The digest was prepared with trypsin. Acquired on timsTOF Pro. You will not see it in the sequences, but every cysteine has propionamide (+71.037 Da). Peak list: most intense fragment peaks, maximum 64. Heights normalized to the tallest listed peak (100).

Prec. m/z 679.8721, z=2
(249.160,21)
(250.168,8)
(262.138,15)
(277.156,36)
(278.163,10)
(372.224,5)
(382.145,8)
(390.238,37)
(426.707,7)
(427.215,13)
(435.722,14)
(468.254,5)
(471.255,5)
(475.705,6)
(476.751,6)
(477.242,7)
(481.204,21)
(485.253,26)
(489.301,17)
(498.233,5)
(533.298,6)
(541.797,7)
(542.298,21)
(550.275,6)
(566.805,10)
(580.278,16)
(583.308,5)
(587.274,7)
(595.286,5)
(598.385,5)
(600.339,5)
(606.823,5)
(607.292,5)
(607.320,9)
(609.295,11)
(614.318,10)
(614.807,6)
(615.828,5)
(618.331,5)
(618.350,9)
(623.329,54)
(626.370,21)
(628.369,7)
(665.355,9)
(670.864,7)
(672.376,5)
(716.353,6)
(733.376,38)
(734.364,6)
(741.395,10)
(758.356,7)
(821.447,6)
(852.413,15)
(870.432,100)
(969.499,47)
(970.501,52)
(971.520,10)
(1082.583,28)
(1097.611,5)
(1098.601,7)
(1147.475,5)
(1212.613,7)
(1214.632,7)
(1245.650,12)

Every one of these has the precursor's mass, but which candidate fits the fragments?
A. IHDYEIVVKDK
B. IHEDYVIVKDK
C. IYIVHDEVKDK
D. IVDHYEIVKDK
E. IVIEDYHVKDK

Answer: C
Matched b and y ions per candidate: 12 for A, 12 for B, 19 for C, 12 for D and 14 for E.

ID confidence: very high
Fragment ions: 870.432 -> b7, 623.329 -> y10²⁺, 970.501 -> b8+i, 969.499 -> b8, 733.376 -> y6, 390.238 -> b3, 277.156 -> b2, 1082.583 -> y9, 485.253 -> b8²⁺, 626.370 -> b5, 249.160 -> a2, 481.204 -> VHDE internal, 489.301 -> b4, 852.413 -> b7-H2O, 262.138 -> y2, 435.722 -> b7²⁺, 1245.650 -> y10, 741.395 -> b6, 614.318 -> y10-H2O²⁺, 618.350 -> y5, 1212.613 -> b10, 670.864 -> p-H2O²⁺, 426.707 -> y7-H2O²⁺, 541.797 -> y9²⁺, 716.353 -> y6-NH3, 614.807 -> y10-NH3²⁺, 1097.611 -> b9, 600.339 -> y5-H2O, 372.224 -> b3-H2O, 606.823 -> b10²⁺